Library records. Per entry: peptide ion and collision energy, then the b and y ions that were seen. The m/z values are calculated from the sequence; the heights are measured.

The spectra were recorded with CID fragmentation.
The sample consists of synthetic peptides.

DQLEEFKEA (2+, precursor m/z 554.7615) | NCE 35
219.098 ... 600 = y2+
244.093 ... 3100 = b2+
312.155 ... 200 = y5++
347.193 ... 2500 = y3+
357.177 ... 1899 = b3+
376.677 ... 100 = y6++
433.219 ... 200 = y7++
445.716 ... 1000 = b7++
486.219 ... 1800 = b4+
494.261 ... 2099 = y4+
497.248 ... 800 = y8++
510.238 ... 9999 = b8++
615.262 ... 1300 = b5+
623.304 ... 2700 = y5+
752.346 ... 4399 = y6+
762.330 ... 3100 = b6+
865.430 ... 5698 = y7+
890.425 ... 2500 = b7+
1019.468 ... 600 = b8+

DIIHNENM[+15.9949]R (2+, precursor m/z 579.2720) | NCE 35
229.118 ... 1500 = b2+
342.202 ... 250 = b3+
408.674 ... 9999 = y6++
436.197 ... 1250 = y3+
465.217 ... 7250 = y7++
479.261 ... 2500 = b4+
521.759 ... 1750 = y8++
565.240 ... 1750 = y4+
593.304 ... 500 = b5+
679.283 ... 7748 = y5+
722.347 ... 750 = b6+
816.342 ... 5751 = y6+
836.390 ... 250 = b7+
929.426 ... 1000 = y7+
983.425 ... 500 = b8+

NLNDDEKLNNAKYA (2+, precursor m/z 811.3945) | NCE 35
253.118 ... 200 = y2+
342.177 ... 400 = b3+
381.213 ... 800 = y3+
452.250 ... 400 = y4+
457.204 ... 400 = b4+
471.730 ... 100 = b8++
525.783 ... 400 = y9++
566.293 ... 400 = y5+
572.231 ... 1500 = b5+
583.296 ... 200 = y10++
585.773 ... 200 = b10++
621.291 ... 700 = b11++
640.810 ... 300 = y11++
680.336 ... 1700 = y6+
685.339 ... 1999 = b12++
697.831 ... 3501 = y12++
701.274 ... 700 = b6+
754.373 ... 1500 = y13++
766.871 ... 9999 = b13++
793.420 ... 4699 = y7+
829.369 ... 300 = b7+
921.515 ... 1100 = y8+
942.453 ... 1100 = b8+
1050.558 ... 2099 = y9+
1056.496 ... 700 = b9+
1165.585 ... 700 = y10+
1170.539 ... 1200 = b10+
1241.576 ... 3100 = b11+
1280.612 ... 600 = y11+
1369.671 ... 600 = b12+
1394.655 ... 1000 = y12+

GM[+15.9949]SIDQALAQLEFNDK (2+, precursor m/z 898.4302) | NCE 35
262.140 ... 200 = y2+
292.096 ... 300 = b3+
376.183 ... 1400 = y3+
405.180 ... 400 = b4+
482.740 ... 200 = y8++
520.207 ... 700 = b5+
523.251 ... 4899 = y4+
539.282 ... 200 = y9++
574.801 ... 200 = y10++
638.830 ... 500 = y11++
648.266 ... 400 = b6+
652.294 ... 5497 = y5+
696.344 ... 300 = y12++
719.303 ... 1300 = b7+
752.886 ... 500 = y13++
765.378 ... 5800 = y6+
796.402 ... 900 = y14++
832.387 ... 2800 = b8+
869.919 ... 500 = y15++
903.424 ... 400 = b9+
964.473 ... 9999 = y8+
1031.483 ... 2199 = b10+
1077.557 ... 6298 = y9+
1144.567 ... 2300 = b11+
1148.595 ... 3501 = y10+
1273.609 ... 1999 = b12+
1276.653 ... 1800 = y11+
1391.680 ... 3501 = y12+
1420.678 ... 800 = b13+
1504.764 ... 400 = y13+
1534.721 ... 400 = b14+
1591.796 ... 500 = y14+
1649.748 ... 500 = b15+

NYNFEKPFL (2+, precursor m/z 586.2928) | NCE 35
278.114 ... 4799 = b2+
279.170 ... 900 = y2+
376.223 ... 3601 = y3+
390.718 ... 300 = y6++
392.156 ... 1300 = b3+
447.211 ... 300 = b7++
504.318 ... 2900 = y4+
520.745 ... 3300 = b8++
529.271 ... 1800 = y8++
539.225 ... 2700 = b4+
633.361 ... 3999 = y5+
668.267 ... 2700 = b5+
780.429 ... 5000 = y6+
796.362 ... 1899 = b6+
893.415 ... 300 = b7+
894.472 ... 9999 = y7+
1040.484 ... 1200 = b8+

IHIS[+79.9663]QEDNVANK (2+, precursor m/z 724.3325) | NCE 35
251.150 ... 9999 = b2+
261.156 ... 2400 = y2+
332.193 ... 3501 = y3+
364.234 ... 7099 = b3+
395.190 ... 100 = y7++
431.261 ... 1300 = y4+
452.184 ... 100 = b7++
509.206 ... 300 = b8++
531.233 ... 500 = b4+
542.719 ... 400 = y9++
545.304 ... 7900 = y5+
558.740 ... 900 = b9++
594.258 ... 600 = b10++
599.261 ... 500 = y10++
651.280 ... 2099 = b11++
659.291 ... 1500 = b5+
660.331 ... 7699 = y6+
667.790 ... 8700 = y11++
788.334 ... 1899 = b6+
789.374 ... 3501 = y7+
903.361 ... 2800 = b7+
917.432 ... 2700 = y8+
1017.404 ... 1500 = b8+
1084.431 ... 4599 = y9+
1116.472 ... 3501 = b9+
1187.509 ... 2800 = b10+
1197.515 ... 6000 = y10+
1301.552 ... 1899 = b11+

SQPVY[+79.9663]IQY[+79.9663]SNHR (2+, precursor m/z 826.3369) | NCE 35
513.253 ... 400 = y4+
620.731 ... 300 = y8++
655.249 ... 300 = b5+
670.265 ... 700 = y9++
718.792 ... 9999 = y10++
756.282 ... 500 = y5+
768.333 ... 400 = b6+
782.821 ... 400 = y11++
884.341 ... 300 = y6+
896.391 ... 100 = b7+
997.425 ... 800 = y7+
1139.421 ... 200 = b8+
1240.455 ... 600 = y8+
1339.523 ... 100 = y9+
1436.576 ... 700 = y10+
1477.555 ... 100 = b11+